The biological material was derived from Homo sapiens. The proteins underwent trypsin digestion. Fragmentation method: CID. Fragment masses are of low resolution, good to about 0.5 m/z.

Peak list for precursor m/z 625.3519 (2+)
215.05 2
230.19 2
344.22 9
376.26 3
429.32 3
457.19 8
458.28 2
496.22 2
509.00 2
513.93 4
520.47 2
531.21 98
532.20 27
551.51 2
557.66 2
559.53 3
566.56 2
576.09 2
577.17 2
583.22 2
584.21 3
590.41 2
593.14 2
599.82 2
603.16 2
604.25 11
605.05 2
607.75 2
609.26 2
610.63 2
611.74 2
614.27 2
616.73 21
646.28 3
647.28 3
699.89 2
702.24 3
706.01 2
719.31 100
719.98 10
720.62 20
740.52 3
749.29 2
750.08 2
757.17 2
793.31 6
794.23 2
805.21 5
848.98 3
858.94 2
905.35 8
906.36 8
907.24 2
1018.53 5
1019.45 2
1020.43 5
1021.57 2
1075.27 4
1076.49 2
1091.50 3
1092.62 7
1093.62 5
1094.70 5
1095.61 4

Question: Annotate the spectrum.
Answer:
* 531.21 = y(4)
* 646.28 = y(5)
* 793.31 = y(6)
* 906.36 = y(7)
* 344.22 = b(1)
* 457.19 = b(2)
* 604.25 = b(3)
* 719.31 = b(4)
* 905.35 = b(5)
* 1018.53 = b(6)
* 702.24 = b(4)-NH3
* 429.32 = a(2)
* 458.28 = b(2) iso1
* 532.20 = y(4) iso1
* 794.23 = y(6) iso1
* 907.24 = y(7) iso1
* 1019.45 = b(6) iso1

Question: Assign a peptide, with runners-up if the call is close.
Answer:
1. [+229.1629]-NIFDWLGR - fairly confident

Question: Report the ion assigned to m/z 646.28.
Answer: The m/z 646.28 peak is y(5), meaning the last 5 residues (DWLGR), charge 1+.